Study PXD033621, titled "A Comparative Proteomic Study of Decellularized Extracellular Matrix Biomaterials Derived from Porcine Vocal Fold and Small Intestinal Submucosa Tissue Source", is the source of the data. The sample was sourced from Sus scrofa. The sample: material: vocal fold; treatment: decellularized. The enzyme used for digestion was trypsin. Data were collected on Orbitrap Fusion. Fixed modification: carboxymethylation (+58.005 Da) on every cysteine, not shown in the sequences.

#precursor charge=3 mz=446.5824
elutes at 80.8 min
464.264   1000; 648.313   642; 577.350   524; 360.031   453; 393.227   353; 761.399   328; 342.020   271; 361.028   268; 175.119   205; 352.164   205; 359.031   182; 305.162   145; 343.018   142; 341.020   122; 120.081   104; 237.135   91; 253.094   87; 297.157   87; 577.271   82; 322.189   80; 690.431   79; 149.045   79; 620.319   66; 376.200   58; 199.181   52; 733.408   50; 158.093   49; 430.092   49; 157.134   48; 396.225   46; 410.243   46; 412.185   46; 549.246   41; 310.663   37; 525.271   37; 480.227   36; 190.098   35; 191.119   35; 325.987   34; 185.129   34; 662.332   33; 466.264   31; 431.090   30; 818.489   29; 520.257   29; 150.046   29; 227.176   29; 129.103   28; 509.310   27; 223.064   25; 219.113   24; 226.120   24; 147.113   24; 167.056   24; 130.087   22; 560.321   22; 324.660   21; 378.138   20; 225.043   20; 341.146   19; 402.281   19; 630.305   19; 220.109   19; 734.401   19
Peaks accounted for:
y4: 464.264
b7: 648.313
y5: 577.350
y3: 393.227
b8: 761.399
y1: 175.119
b3: 352.164
y2-NH3: 305.162
imm F: 120.081
b2: 237.135
int. HD: 253.094
int. PAGA: 297.157
b6: 577.271
y2: 322.189
y6: 690.431
a7: 620.319
y3-NH3: 376.200
int. LL-CO: 199.181
a8: 733.408
y1-NH3: 158.093
int. AL-CO: 157.134
int. PAGAL: 410.243
int. AF-CO: 191.119
int. AL: 185.129
y8: 818.489
b5: 520.257
int. LL: 227.176
int. AF: 219.113
int. PAG: 226.120
y5-NH3: 560.321
b7 2+: 324.660
int. DPAG: 341.146
b7-H2O: 630.305
Top candidate: VHDPAGALLAAFR
Chance of being right: 99%
Mods: none
Molecular formula: C61H96N18O16
Mass error: +0.2 ppm
Matched intensity: 68%
Backbone bonds with an ion: 10 of 12
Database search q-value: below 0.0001
Stretches of unproven order: V1-H2, P4-A5